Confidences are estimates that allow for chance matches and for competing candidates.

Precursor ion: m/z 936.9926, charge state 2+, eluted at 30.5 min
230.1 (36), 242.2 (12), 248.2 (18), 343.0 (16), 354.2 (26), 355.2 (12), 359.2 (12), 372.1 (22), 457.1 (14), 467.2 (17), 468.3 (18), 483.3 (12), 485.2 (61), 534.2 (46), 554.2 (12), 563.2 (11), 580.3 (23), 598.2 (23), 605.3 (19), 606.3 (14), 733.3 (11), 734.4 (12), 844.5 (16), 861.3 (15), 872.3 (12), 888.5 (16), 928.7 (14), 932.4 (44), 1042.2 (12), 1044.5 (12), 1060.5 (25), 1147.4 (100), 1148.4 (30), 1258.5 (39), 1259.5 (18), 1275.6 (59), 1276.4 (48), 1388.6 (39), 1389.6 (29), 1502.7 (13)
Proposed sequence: AATQLLQSQAQQAGTQTK
Est. probability: 99%
Also possible: -
PTMs: none | Formula: C77H133N25O29 | Theoretical neutral mass: 1871.9701 Da | Precursor mass error: +0.3 ppm | Explained intensity: 82% | Order taken from the database: A1-Q4, G14-Q16, T17-K18
Peaks accounted for: y2 248.2; y5 534.2; y6 605.3; y7 733.3; y8 861.3; y9 932.4; y10 1060.5; y11 1147.4; y12 1275.6; y13 1388.6; b4 372.1; b5 485.2; b6 598.2; y2-H2O 230.1; y3-NH3 359.2; y12-NH3 1258.5; b4-H2O 354.2; b5-H2O 467.2; b5-NH3 468.3; b6-H2O 580.3; a5 457.1; parent-NH3++ 928.7; y11 isotope 1148.4; y12-NH3 isotope 1259.5; y12 isotope 1276.4; y13 isotope 1389.6

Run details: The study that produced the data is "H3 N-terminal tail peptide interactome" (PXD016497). The analysed material came from Xenopus laevis. Digestion protease: trypsin. These are HCD spectra acquired on Orbitrap Fusion. Fragments were measured at unit resolution, so match them within 0.5 m/z.